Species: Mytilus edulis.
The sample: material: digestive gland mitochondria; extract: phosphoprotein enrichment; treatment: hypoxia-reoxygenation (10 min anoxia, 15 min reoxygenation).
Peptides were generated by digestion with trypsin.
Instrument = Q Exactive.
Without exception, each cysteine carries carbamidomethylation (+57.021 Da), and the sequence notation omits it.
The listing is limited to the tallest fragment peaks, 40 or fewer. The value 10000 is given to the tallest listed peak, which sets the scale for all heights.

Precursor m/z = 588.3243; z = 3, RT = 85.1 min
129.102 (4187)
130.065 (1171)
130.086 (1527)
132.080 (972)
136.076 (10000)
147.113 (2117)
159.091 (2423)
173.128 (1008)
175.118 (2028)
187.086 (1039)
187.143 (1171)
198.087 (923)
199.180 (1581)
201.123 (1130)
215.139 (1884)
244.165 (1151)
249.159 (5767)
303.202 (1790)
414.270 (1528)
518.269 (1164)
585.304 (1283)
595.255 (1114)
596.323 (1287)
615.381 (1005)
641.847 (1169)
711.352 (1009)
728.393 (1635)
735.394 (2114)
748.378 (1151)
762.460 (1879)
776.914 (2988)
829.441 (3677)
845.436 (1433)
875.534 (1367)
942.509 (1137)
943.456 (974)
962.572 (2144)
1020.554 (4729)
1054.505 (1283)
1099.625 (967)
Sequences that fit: {"YIQSATHSIFAQIGVK": "highly likely, 90%"}
Modifications: none
Formula: C81H127N21O23
Error: +5.5 ppm
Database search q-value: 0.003
Protein: SLC30A5_7 (MEDL_24828, A0A8S3RVP8)
Protein positions: 342-357
Measured neutral mass: 1761.951 Da
Order not fixed by the main ion series: Y1-T6, I9-F10, A11-I13, G14-V15
Peak labels:
ion	m/z
y1-H2O	129.10
y1-NH3	130.09
immonium Y	136.08
y1	147.11
a2	249.16
y3	303.20
y6	615.38
y14-NH3²⁺	735.39
y8	875.53
y9	962.57
y10	1099.63